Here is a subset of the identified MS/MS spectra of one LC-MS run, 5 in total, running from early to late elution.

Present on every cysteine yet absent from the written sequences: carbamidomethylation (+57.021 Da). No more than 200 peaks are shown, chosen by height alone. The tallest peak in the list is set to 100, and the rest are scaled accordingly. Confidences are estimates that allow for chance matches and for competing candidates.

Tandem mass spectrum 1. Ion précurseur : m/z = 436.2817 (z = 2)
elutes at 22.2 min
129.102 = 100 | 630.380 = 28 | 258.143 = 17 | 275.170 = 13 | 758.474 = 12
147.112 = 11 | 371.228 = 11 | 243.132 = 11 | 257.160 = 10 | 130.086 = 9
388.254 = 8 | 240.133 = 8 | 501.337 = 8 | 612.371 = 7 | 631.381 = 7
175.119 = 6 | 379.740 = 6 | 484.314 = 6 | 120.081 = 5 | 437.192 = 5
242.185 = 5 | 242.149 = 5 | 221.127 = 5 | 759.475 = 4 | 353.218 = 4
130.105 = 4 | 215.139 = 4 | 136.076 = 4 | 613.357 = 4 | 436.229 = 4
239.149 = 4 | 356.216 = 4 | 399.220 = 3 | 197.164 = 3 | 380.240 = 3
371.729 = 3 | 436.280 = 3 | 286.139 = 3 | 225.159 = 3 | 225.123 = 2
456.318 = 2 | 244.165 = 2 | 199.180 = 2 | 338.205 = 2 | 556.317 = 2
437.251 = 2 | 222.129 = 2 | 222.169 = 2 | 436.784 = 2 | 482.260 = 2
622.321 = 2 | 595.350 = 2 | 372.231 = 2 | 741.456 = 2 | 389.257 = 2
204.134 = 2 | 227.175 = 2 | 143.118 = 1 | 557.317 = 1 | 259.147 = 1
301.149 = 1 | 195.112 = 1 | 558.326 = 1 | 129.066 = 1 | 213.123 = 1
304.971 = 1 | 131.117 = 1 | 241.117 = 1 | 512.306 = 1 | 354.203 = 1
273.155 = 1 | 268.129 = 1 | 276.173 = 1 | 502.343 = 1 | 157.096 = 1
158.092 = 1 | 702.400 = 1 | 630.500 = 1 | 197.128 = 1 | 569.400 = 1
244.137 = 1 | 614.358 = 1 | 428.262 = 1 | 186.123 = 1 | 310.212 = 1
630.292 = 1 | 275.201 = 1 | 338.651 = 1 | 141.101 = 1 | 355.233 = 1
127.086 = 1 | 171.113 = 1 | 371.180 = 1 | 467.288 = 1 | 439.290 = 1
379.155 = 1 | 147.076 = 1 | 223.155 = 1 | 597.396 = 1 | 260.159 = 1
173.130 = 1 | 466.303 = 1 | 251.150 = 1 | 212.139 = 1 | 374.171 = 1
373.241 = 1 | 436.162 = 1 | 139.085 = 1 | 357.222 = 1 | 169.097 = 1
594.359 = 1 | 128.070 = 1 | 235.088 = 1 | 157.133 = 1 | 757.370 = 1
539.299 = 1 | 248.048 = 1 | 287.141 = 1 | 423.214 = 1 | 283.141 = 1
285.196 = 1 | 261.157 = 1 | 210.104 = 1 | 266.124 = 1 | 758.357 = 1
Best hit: LKELIQK
Confidence in the match: high, 90%
Modified residues: none; Chemical formula: C40H74N10O11
Assignments:
* 129.102 = y(1)-H2O
* 630.380 = y(5)
* 258.143 = y(2)-NH3
* 275.170 = y(2)
* 758.474 = y(6)
* 147.112 = y(1)
* 371.228 = b(3)
* 243.132 = internal EL
* 257.160 = y(2)-H2O
* 130.086 = y(1)-NH3
* 388.254 = y(3)
* 501.337 = y(4)
* 612.371 = y(5)-H2O
* 631.381 = y(5) iso1
* 379.740 = y(6)²⁺
* 484.314 = b(4)
* 242.185 = b(2)
* 242.149 = internal IQ
* 759.475 = y(6) iso1
* 353.218 = b(3)-H2O
* 130.105 = y(1)-H2O iso1
* 215.139 = internal EL-CO
* 613.357 = y(5)-NH3
* 356.216 = internal ELI
* 380.240 = y(6)²⁺ iso1
* 436.280 = p²⁺
* 225.159 = b(2)-NH3
* 225.123 = internal EL-H2O
* 456.318 = a(4)
* 199.180 = internal LI-CO
* 338.205 = internal ELI-H2O
* 436.784 = p²⁺ iso1
* 372.231 = b(3) iso1
* 389.257 = y(3) iso1
* 227.175 = internal LI
* 259.147 = y(2)-NH3 iso1
* 354.203 = b(3)-NH3
* 276.173 = y(2) iso1
* 502.343 = y(4) iso1
* 569.400 = a(5)
* 244.137 = internal EL iso1
* 614.358 = y(5)-NH3 iso1
* 355.233 = internal LIQ
* 467.288 = b(4)-NH3
* 597.396 = b(5)
* 466.303 = b(4)-H2O
* 357.222 = internal ELI iso1

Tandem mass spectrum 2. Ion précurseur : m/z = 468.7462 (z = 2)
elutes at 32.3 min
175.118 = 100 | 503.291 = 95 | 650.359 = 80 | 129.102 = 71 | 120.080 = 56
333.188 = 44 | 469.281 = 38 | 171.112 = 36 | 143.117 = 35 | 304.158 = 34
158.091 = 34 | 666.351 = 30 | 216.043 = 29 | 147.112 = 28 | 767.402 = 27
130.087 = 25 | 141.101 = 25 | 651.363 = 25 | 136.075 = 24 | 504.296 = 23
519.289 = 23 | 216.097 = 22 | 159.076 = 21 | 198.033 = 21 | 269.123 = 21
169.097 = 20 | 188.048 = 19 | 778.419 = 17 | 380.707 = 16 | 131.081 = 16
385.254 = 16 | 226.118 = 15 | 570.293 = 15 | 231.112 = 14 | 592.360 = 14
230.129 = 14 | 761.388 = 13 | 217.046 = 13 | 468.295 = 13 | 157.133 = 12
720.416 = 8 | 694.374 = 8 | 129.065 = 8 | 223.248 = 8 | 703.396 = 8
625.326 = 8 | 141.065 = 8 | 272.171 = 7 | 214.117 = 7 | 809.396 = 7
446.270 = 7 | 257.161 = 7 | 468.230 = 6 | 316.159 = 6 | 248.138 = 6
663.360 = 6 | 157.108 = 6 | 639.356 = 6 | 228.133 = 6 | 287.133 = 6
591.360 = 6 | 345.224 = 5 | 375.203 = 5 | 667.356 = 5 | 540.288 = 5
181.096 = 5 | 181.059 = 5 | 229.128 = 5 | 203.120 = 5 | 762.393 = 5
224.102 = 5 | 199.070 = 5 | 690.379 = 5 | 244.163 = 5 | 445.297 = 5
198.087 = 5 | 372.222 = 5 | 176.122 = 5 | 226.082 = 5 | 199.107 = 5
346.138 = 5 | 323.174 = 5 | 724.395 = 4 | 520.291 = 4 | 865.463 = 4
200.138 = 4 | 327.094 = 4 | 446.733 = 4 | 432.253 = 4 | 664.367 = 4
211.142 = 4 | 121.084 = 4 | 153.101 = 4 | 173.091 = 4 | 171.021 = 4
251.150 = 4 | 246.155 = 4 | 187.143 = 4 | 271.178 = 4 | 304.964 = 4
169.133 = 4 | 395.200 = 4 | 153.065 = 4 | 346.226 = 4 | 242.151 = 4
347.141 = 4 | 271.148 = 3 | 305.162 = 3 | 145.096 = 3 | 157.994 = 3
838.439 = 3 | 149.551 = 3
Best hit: ASQFGISAR
Confidence in the match: very high, 99%
Modified residues: none; Chemical formula: C40H65N13O13; Protein's organism: Mus musculus
Assignments:
* 175.118 = y(1)
* 503.291 = y(5)
* 650.359 = y(6)
* 120.080 = F immonium
* 333.188 = y(3)
* 158.091 = y(1)-NH3
* 651.363 = y(6) iso1
* 504.296 = y(5) iso1
* 159.076 = b(2)
* 269.123 = b(3)-H2O
* 778.419 = y(7)
* 380.707 = y(7)-H2O²⁺
* 131.081 = a(2)
* 761.388 = y(7)-NH3
* 141.065 = b(2)-H2O
* 446.270 = y(4)
* 316.159 = y(3)-NH3
* 157.108 = y(1)-H2O
* 287.133 = b(3)
* 229.128 = y(2)-NH3
* 762.393 = y(7)-NH3 iso1
* 176.122 = y(1) iso1
* 121.084 = F immonium iso1
* 246.155 = y(2)

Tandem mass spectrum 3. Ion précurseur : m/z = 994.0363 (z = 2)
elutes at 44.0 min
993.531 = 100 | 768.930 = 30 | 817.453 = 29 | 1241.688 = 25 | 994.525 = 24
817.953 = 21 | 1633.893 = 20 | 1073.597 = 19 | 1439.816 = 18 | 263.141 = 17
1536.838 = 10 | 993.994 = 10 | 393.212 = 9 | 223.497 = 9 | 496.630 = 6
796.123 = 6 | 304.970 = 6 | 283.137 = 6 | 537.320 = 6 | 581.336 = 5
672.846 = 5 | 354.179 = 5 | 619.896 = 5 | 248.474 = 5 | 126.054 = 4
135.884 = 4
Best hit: GGPAAPPPTPAPPPAPVAAPTR
Confidence in the match: high, 90%
Modified residues: none; Chemical formula: C91H143N25O25; Protein's organism: Mus musculus
Assignments:
* 768.930 = y(16)²⁺
* 817.453 = y(17)²⁺
* 1241.688 = y(13)
* 817.953 = y(17)²⁺ iso1
* 1633.893 = y(17)
* 1073.597 = y(11)
* 1439.816 = y(15)
* 1536.838 = y(16)
* 393.212 = internal PPPT
* 283.137 = b(4)
* 354.179 = b(5)

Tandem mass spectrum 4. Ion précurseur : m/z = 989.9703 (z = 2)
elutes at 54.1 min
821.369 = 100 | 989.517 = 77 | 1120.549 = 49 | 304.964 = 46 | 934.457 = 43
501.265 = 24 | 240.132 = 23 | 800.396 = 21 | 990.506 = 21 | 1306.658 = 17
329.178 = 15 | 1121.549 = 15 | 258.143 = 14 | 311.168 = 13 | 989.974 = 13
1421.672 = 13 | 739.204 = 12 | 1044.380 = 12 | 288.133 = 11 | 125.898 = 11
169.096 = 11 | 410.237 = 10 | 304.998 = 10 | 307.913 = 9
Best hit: IGYSHDSVSVIPNCQFR
Confidence in the match: high, 90%
Modified residues: only the fixed ones; Chemical formula: C86H131N25O27S; Protein's organism: Mus musculus
Assignments:
* 821.369 = y(6)
* 1120.549 = y(9)
* 934.457 = y(7)
* 1306.658 = y(11)
* 1121.549 = y(9) iso1
* 989.974 = p²⁺
* 1421.672 = y(12)

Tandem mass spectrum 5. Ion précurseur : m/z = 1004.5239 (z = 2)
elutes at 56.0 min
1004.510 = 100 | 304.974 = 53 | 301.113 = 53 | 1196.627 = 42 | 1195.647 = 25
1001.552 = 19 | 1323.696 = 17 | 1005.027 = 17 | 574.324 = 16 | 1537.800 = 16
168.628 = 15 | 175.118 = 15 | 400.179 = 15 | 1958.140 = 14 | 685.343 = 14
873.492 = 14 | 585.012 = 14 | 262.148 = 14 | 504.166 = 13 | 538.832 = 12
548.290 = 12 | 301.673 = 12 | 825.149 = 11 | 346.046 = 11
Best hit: GDQVATLQGHQSVIQALSR
Confidence in the match: high, 90%
Modified residues: none; Chemical formula: C84H142N28O29; Protein's organism: Mus musculus
Assignments:
* 301.113 = b(3)
* 1195.647 = y(11)
* 1001.552 = y(9)
* 1323.696 = y(12)
* 574.324 = y(5)
* 175.118 = y(1)
* 400.179 = b(4)
* 685.343 = b(7)
* 873.492 = y(8)
* 262.148 = y(2)

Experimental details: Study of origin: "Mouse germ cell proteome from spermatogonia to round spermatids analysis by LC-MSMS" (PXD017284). Organism: Mus musculus. Experimental condition: material: male germ cells; fraction: fraction 4. Proteins were subjected to digestion with trypsin. Setup: Q Exactive HF, HCD.